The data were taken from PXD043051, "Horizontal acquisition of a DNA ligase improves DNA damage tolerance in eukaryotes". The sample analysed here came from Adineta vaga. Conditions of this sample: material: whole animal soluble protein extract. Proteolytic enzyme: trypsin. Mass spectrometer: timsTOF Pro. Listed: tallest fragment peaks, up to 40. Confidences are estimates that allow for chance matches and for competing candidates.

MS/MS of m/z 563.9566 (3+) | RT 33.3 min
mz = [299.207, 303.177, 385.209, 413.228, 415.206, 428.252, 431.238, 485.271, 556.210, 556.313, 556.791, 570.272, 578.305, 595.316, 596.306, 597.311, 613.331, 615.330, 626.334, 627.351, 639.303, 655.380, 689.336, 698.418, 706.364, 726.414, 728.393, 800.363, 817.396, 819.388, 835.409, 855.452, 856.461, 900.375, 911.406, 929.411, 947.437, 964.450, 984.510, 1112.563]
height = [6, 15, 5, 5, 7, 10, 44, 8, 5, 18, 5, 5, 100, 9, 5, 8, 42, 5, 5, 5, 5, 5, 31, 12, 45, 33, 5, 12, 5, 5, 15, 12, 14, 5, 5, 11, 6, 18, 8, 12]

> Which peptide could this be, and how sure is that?
AKVEQGLEEQFQAGR
Conf.: 99%

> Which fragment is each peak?
b3+	299.207
y3+	303.177
y4-H2O+	413.228
b4+	428.252
y4+	431.238
internal-KVEQ	485.271
b5+	556.313
b10++	556.791
y5+	578.305
b6-H2O+	595.316
b6-NH3+	596.306
b6+	613.331
y6-NH3+	689.336
a7+	698.418
y6+	706.364
b7+	726.414
y7-H2O+	817.396
y7+	835.409
b8+	855.452
y8-NH3+	947.437
y8+	964.450
b9+	984.510
b10+	1112.563

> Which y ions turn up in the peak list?
y3, y4, y5, y6, y7 and y8.

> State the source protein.
40S ribosomal protein S8 (EDS130_LOCUS31768, A0A815FG25, Adineta ricciae), residues 156 to 170; number of other genes with the same peptide: 4.

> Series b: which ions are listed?
b3, b4, b5, b6, b7, b8, b9 and b10.